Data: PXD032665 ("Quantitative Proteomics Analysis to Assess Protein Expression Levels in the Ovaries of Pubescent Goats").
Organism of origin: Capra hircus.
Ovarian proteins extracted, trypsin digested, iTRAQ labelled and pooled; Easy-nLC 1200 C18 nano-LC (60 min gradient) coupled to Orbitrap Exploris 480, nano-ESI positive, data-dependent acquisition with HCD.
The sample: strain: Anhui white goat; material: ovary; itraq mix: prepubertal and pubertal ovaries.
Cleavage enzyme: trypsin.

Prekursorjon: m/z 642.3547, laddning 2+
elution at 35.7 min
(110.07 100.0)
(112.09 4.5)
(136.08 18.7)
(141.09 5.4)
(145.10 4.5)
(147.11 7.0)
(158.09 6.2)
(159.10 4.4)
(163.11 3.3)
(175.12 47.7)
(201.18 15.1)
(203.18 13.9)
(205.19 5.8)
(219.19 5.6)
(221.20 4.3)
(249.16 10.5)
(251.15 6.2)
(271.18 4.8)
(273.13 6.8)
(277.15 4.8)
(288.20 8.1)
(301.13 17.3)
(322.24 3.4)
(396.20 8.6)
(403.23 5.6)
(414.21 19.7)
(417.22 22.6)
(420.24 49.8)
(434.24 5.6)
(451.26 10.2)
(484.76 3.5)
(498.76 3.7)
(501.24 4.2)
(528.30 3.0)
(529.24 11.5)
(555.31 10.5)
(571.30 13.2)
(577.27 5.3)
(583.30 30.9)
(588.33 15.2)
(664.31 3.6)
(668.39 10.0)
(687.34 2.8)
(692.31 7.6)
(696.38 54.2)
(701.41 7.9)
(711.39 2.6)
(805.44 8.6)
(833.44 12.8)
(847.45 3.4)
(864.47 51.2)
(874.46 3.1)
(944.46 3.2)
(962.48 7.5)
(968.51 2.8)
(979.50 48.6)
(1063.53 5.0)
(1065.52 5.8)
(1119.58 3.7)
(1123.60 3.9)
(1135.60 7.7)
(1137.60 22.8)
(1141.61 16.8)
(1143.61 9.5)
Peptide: [iTRAQ8plex]-DYLHYIR
Match confidence: 0.99
Modified residues: an iTRAQ 8-plex tag on the N-terminus; Formula: C53[13C]7H90N15[15N]O15; Calculated mass: 1282.6977 Da; Bond coverage: 6 of 6; Neutral mass: 1282.695 Da; Residues the ladder does not order: none
Peak labels:
110.07  immonium H
112.09  immonium R-NH3
136.08  immonium Y
158.09  y1-NH3+
175.12  y1+
249.16  int. YL-CO
251.15  int. LH
271.18  y2-NH3+
273.13  int. HY-CO
277.15  int. YL
288.20  y2+
301.13  int. HY
414.21  int. YLH
417.22  b4++
420.24  b1+
434.24  y3-NH3+
451.26  y3+
498.76  b5++
555.31  b6++
571.30  y4-NH3+
577.27  int. YLHY
583.30  b2+
588.33  y4+
668.39  a3+
696.38  b3+
701.41  y5+
833.44  b4+
847.45  y6-NH3+
864.47  y6+